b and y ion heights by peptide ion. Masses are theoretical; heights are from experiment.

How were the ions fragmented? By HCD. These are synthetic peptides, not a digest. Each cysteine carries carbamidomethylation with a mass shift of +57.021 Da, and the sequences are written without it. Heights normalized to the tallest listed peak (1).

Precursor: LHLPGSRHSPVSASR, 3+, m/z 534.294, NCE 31
175.119	0.03 = y1
251.150	0.36 = b2
364.234	0.18 = b3
420.220	0.01 = y4
420.720	0.01 = y8 2+
493.270	0.01 = b9 2+
519.289	0.01 = y5
542.286	0.01 = y10 2+
570.797	0.02 = y11 2+
616.341	0.02 = y6
619.323	1.00 = y12 2+
675.865	0.52 = y13 2+
703.373	0.01 = y7
744.395	0.02 = y14 2+
840.432	0.02 = y8

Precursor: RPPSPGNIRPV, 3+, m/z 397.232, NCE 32
118.086	0.05 = y1
186.124	0.02 = y3 2+
215.139	0.12 = y2
254.161	0.20 = b2
371.240	0.07 = y3
376.724	0.04 = y7 2+
420.240	0.09 = y8 2+
438.246	0.26 = b4
484.324	0.08 = y4
535.299	1.00 = b5
592.320	0.05 = b6
598.367	0.10 = y5
655.389	0.24 = y6
706.363	0.03 = b7
752.441	0.06 = y7

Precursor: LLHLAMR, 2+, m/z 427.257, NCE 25
175.119	0.03 = y1
227.175	0.04 = b2
306.159	0.01 = y2
314.173	1.00 = y5 2+
364.234	0.13 = b3
370.715	0.16 = y6 2+
377.197	0.12 = y3
477.318	0.02 = b4
490.281	0.24 = y4
548.355	0.01 = b5
627.340	0.29 = y5
679.396	0.01 = b6
740.424	0.03 = y6

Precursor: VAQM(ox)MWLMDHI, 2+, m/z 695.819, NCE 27
171.113	0.29 = b2
299.171	0.44 = b3
446.207	0.29 = b4
515.228	0.57 = y4
610.767	0.93 = y9 2+
628.312	0.80 = y5
646.285	0.45 = y10 2+
814.392	0.71 = y6
945.432	0.57 = y7
1092.468	1.00 = y8
1220.526	0.25 = y9

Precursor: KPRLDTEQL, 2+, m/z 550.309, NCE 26
132.102	0.05 = y1
226.155	0.01 = b2
260.160	0.13 = y2
356.211	0.01 = b6 2+
382.256	0.01 = b3
389.203	0.01 = y3
420.732	0.12 = b7 2+
484.762	1.00 = b8 2+
486.261	0.01 = y8 2+
490.251	0.02 = y4
495.340	0.02 = b4
610.367	0.11 = b5
711.415	0.04 = b6
840.457	0.41 = b7
874.463	0.02 = y7
968.516	0.12 = b8
971.516	0.17 = y8